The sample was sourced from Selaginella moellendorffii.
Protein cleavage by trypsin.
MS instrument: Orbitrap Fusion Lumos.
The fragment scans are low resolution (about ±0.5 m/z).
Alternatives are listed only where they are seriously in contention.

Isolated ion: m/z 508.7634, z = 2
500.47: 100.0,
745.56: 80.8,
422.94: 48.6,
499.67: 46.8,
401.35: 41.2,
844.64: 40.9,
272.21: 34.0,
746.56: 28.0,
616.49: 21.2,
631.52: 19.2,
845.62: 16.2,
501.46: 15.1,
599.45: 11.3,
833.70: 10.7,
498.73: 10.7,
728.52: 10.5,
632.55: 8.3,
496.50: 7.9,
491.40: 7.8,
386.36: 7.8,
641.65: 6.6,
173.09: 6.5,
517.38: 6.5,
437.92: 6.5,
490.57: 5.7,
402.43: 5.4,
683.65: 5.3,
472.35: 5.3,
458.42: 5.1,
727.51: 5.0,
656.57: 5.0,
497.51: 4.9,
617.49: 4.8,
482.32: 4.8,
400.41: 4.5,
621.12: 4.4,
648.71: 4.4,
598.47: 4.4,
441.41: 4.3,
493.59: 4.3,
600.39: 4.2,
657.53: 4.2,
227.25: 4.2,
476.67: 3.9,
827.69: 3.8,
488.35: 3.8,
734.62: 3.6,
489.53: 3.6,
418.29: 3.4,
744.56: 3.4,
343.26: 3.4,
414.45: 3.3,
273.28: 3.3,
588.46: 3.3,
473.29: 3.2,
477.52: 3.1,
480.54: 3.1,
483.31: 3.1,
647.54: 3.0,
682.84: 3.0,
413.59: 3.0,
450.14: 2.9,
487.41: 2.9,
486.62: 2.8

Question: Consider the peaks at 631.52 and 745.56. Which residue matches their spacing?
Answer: A difference of 114.04 is observed; it matches asparagine (N), residue mass 114.04.

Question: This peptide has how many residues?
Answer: Its length is 9 residues.

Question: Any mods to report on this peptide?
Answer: The answer is no.

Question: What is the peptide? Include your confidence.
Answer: TAVNMVEPR
Conf.: 0.99
Competing matches: none found

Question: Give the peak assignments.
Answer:
y3 +EPR 401.35
y4 +V 500.47
y5 +M 631.52
y6 +N 745.56
y7 +V 844.64
y7++ 422.94
b4 386.36
b5 +M 517.38
b6 +V 616.49
b6-H2O 598.47
b6-NH3 599.45
a6 588.46
b3 or y2 272.21
b7-NH3 or y6-NH3 728.52
prec-H2O++ 499.67
y3 isotope 402.43
y4 isotope 501.46
b6-NH3 isotope 600.39
b6 isotope 617.49
y5 isotope 632.55
y6 isotope 746.56
y7 isotope 845.62

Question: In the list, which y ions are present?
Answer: y3, y4, y5, y6 and y7.

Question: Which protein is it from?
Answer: Pyruvate, phosphate dikinase (SELMODRAFT_230748, D8R4T7), residues 385 to 393; it is shared, with other genes numbering 1.